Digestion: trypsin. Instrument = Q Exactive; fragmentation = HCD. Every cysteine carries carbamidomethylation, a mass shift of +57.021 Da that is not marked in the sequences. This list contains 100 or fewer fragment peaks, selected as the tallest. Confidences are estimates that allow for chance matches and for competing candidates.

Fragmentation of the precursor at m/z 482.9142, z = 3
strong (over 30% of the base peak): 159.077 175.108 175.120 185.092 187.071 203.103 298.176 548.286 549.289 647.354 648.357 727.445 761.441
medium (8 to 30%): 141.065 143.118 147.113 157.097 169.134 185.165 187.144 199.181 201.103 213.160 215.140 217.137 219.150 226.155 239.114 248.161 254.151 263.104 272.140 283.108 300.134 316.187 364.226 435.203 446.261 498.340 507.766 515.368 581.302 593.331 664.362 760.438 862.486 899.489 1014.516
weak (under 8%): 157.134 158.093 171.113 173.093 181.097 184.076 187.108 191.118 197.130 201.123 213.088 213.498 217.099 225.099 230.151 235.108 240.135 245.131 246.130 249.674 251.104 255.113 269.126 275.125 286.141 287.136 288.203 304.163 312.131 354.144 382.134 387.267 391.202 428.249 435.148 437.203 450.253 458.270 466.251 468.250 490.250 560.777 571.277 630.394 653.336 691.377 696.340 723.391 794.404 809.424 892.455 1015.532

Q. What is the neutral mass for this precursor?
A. The value is 1445.721 Da, the product of (m/z − 1.00728) and 3.

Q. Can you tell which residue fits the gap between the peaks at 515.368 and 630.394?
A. It works out to 115.026, which fits aspartate (D) (residue mass 115.027).

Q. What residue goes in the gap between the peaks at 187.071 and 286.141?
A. The observed gap, 99.070, agrees with the residue mass of valine (V), 99.068.

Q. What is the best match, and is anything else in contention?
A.
1. GEVFDGDPDKVLR (99%)

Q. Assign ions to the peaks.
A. 175.120 is y1+ | 288.203 is y2+ | 387.267 is y3+ | 515.368 is y4+ | 630.394 is y5+ | 727.445 is y6+ | 364.226 is y6++ | 899.489 is y8+ | 450.253 is y8++ | 1014.516 is y9+ | 507.766 is y9++ | 581.302 is y10++ | 187.071 is b2+ | 286.141 is b3+ | 158.093 is y1-NH3+ | 498.340 is y4-NH3+ | 249.674 is y4-NH3++ | 159.077 is a2+
Further peaks fit a co-eluting peptide: TTLVIMER (2+, m/z 481.77): 203.103 is b2+ | 304.163 is y2+ | 316.187 is b3+ | 435.203 is y3+ | 548.286 is y4+ | 647.354 is y5+ | 760.438 is y6+